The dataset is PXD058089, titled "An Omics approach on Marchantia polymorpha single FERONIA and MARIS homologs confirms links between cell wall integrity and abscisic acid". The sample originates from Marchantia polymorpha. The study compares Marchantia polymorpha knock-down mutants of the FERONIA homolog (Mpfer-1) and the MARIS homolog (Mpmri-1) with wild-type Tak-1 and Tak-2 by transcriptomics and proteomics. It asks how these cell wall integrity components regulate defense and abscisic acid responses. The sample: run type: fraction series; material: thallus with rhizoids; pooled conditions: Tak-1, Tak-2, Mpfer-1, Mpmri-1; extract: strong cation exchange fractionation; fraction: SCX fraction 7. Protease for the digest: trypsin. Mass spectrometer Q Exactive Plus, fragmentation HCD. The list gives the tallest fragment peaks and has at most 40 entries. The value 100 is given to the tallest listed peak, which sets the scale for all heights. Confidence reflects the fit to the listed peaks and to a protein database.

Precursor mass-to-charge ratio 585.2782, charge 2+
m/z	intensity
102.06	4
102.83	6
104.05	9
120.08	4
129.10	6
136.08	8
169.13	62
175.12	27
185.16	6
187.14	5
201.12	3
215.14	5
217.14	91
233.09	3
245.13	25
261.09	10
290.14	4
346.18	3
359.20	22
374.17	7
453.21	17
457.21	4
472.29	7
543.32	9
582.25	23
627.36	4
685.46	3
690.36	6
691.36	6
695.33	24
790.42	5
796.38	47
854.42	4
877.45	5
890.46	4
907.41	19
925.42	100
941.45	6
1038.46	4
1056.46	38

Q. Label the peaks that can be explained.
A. 175.12 (y1); 290.14 (y2); 453.21 (y3); 582.25 (y4); 695.33 (y5); 796.38 (y6); 925.42 (y7); 1056.46 (y8); 245.13 (b2); 374.17 (b3); 907.41 (y7-18); 1038.46 (y8-18); 457.21 (b4-18); 217.14 (a2); 346.18 (a3); 187.14 (int. TL-28); 215.14 (int. TL); 233.09 (int. ME-28); 261.09 (int. ME); 102.06 (immonium E); 104.05 (immonium M); 136.08 (immonium Y)

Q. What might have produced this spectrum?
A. IMETLEYDR (prob. 99%)

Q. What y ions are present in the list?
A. y1, y2, y3, y4, y5, y6, y7 and y8.

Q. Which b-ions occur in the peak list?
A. b2 and b3.

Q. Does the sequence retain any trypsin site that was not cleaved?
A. None were missed.

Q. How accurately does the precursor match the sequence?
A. Error -1.3 ppm vs. calculated m/z 585.2790.